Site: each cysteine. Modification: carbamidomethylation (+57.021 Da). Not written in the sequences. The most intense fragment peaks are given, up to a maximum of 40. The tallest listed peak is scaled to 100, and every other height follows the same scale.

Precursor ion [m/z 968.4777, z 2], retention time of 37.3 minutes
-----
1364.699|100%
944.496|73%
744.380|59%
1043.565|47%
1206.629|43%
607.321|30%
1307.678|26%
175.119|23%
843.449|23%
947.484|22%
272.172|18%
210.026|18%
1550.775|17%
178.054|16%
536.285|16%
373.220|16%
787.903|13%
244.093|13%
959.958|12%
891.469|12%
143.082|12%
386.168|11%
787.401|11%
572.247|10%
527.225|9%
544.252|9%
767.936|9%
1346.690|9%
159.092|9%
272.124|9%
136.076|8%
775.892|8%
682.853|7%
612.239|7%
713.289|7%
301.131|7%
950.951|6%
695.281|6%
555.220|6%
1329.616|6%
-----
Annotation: 136.076 -> Y immonium, 143.082 -> b2+, 159.092 -> W immonium, 175.119 -> y1+, 244.093 -> int EN, 272.124 -> b3+, 272.172 -> y2+, 301.131 -> int NW, 373.220 -> y3+, 386.168 -> b4+, 536.285 -> y4+, 544.252 -> a5+, 555.220 -> b5-NH3+, 572.247 -> b5+, 607.321 -> y5+, 612.239 -> b6-NH3+, 682.853 -> y12++, 713.289 -> b7-NH3+, 744.380 -> y6+, 775.892 -> y13++, 843.449 -> y7+, 944.496 -> y8+, 959.958 -> p-NH3++, 1043.565 -> y9+, 1206.629 -> y10+, 1307.678 -> y11+, 1329.616 -> b12+, 1346.690 -> y12-H2O+, 1364.699 -> y12+, 1550.775 -> y13+
Candidate peptides:
1. AAENWGTYVTVHAYTPR [0.99]
Modified residues: none | Calculated monoisotopic mass: 1934.9275 Da | Error: +6.9 ppm | Intensity explained: 84% | Backbone bonds with an ion: 15 of 16 | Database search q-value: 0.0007 | Protein: Amidohydrolase (NITINOP_2052, A0A0S4KUP1) | Protein's organism: Candidatus Nitrospira | Observed mass: 1934.941 Da | Residues the ladder does not order: none

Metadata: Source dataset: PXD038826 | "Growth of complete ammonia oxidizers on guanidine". The sample comes from Candidatus Nitrospira inopinata. Enzyme used for proteolysis: trypsin. Precursors were fragmented using HCD; instrument: Q Exactive HF.